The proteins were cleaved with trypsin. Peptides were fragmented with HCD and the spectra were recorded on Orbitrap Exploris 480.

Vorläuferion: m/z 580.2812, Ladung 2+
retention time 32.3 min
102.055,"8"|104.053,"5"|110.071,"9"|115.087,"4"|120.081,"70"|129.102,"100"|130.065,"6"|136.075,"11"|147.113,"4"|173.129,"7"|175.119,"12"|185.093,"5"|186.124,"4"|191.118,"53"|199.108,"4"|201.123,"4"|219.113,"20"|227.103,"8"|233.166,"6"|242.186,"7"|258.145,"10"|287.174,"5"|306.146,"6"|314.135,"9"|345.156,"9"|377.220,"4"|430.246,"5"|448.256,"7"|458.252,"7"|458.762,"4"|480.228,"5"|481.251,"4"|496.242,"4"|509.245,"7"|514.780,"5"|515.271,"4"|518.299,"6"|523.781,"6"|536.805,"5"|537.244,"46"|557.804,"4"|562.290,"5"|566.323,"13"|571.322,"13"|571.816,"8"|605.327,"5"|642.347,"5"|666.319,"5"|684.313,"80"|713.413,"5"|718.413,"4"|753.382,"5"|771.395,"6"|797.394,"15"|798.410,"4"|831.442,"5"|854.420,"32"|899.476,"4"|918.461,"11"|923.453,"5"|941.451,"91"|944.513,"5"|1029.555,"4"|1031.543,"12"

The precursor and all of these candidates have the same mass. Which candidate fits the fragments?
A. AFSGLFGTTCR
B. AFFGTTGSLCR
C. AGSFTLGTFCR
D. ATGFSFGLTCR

Answer: A (AFSGLFGTTCR). How many b and y ions match? 9 for A, 3 for B, 2 for C and 1 for D.

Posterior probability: 0.99
Fragment ions: 941.45 is y9 | 684.31 is y6 | 120.08 is Imm-F | 191.12 is a2 | 537.24 is y5 | 854.42 is y8 | 219.11 is b2 | 797.39 is y7 | 175.12 is y1 | 258.15 is SGL internal | 345.16 is b4-H2O | 306.15 is b3 | 480.23 is y4